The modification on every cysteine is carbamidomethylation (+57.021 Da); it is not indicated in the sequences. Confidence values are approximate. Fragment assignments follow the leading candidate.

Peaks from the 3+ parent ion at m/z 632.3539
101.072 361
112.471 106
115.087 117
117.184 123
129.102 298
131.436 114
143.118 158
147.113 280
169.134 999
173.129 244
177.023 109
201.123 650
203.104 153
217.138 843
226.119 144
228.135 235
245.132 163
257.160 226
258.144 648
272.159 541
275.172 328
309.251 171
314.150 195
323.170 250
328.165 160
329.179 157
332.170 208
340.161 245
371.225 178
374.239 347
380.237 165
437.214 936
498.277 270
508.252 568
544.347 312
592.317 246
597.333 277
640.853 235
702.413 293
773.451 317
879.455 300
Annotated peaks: 147.113: y1 | 275.172: y2 | 374.239: y3 | 544.347: y5 | 702.413: y7 | 773.451: y8 | 640.853: y13 2+ | 245.132: b2 | 129.102: y1-H2O | 257.160: y2-H2O | 258.144: y2-NH3 | 328.165: b3-H2O | 498.277: b5-H2O | 217.138: a2 | 272.159: int(TVA) | 323.170: int(PPQ) | 340.161: int(PQN) | 437.214: int(PPQN) | 508.252: int(PPQNA) | 101.072: immonium Q
Rank 1: LMTVAVPPQNAAGTGIVQK (confidence 99%)
PTMs: none
Elemental formula: C83H143N23O25S
Theoretical neutral mass: 1894.0346 Da
Intensity explained: 60%
Backbone bonds with an ion: 8 of 18
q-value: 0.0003
Precursor neutral mass: 1894.040 Da

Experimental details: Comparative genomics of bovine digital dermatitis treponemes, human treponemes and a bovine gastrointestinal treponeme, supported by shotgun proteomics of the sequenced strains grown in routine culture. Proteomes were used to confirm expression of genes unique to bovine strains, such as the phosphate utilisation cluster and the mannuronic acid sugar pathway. The sample: material: cell pellet. Proteins were cut into peptides with trypsin. What were the spectra measured on? Q Exactive.